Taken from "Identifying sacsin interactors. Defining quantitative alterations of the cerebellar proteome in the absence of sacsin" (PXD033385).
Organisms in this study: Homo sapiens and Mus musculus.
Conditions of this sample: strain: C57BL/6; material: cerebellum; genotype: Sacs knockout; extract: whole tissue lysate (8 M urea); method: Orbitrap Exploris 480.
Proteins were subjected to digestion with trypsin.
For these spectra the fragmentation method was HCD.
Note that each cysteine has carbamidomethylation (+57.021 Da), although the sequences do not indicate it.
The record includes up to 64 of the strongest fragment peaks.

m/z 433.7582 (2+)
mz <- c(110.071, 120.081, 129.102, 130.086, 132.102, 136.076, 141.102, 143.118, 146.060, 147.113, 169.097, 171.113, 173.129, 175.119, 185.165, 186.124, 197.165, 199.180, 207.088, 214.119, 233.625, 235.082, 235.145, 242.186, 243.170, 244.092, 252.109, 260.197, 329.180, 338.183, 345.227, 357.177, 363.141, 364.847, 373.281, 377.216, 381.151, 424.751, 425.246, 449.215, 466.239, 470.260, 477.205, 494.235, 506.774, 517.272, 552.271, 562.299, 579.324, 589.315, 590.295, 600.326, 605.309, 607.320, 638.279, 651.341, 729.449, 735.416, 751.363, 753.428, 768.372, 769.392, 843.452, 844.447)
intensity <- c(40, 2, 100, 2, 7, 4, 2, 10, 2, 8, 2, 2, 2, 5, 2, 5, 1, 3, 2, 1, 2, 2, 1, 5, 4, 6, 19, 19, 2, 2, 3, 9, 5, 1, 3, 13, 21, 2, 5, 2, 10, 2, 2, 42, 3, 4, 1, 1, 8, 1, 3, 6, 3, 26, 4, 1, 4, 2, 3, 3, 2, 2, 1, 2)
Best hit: HNEIIKL, high, 99%
Theoretical neutral mass: 865.5022 Da | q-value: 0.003 | Specificity: one end was not made by the enzyme
Labelled peaks:
| m/z | ion |
|---|---|
| 132.102 | y1 |
| 260.197 | y2 |
| 373.281 | y3 |
| 729.449 | y6 |
| 252.109 | b2 |
| 381.151 | b3 |
| 494.235 | b4 |
| 607.320 | b5 |
| 735.416 | b6 |
| 242.186 | y2-H2O |
| 243.170 | y2-NH3 |
| 235.082 | b2-NH3 |
| 363.141 | b3-H2O |
| 477.205 | b4-NH3 |
| 589.315 | b5-H2O |
| 590.295 | b5-NH3 |
| 466.239 | a4 |
| 579.324 | a5 |
| 424.751 | precursor-H2O^2+ |
| 425.246 | precursor-NH3^2+ |
| 244.092 | internal NE |
| 357.177 | internal NEI |
| 470.260 | internal NEII |
| 110.071 | imm H |